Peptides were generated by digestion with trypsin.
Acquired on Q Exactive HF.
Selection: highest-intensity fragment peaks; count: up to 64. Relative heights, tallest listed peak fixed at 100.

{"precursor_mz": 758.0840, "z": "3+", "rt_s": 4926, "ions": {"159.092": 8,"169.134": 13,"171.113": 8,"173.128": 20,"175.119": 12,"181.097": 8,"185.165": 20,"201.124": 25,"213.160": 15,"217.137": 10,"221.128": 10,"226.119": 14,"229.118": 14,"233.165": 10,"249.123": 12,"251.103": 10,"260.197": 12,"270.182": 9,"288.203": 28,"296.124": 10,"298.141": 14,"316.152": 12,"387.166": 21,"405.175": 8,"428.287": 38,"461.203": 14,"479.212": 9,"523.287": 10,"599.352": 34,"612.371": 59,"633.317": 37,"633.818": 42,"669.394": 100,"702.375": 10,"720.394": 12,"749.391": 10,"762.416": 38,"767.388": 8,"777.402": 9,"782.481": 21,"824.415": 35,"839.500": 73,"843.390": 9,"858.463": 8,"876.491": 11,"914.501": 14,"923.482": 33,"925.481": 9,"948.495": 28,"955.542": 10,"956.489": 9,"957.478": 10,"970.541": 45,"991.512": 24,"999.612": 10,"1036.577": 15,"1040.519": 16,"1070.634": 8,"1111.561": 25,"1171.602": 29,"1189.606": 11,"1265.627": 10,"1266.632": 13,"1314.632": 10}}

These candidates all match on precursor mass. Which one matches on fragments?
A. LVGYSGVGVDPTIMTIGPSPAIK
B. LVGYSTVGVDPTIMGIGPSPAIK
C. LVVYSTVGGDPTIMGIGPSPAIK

Option B: LVGYSTVGVDPTIMGIGPSPAIK. Matched ions (b and y): 7 for A, 13 for B and 11 for C.

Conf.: confident, 99%
Fragment assignments: 171.113 internal-GI; 173.128 internal-TV-CO; 185.165 a2; 201.124 internal-TV; 213.160 b2; 251.103 internal-YS; 260.197 y2; 270.182 b3; 428.287 y4; 612.371 y6; 669.394 y7; 720.394 b7; 782.481 y8; 839.500 y9; 876.491 b9; 970.541 y10; 991.512 b10; 1171.602 b12-H2O; 1189.606 b12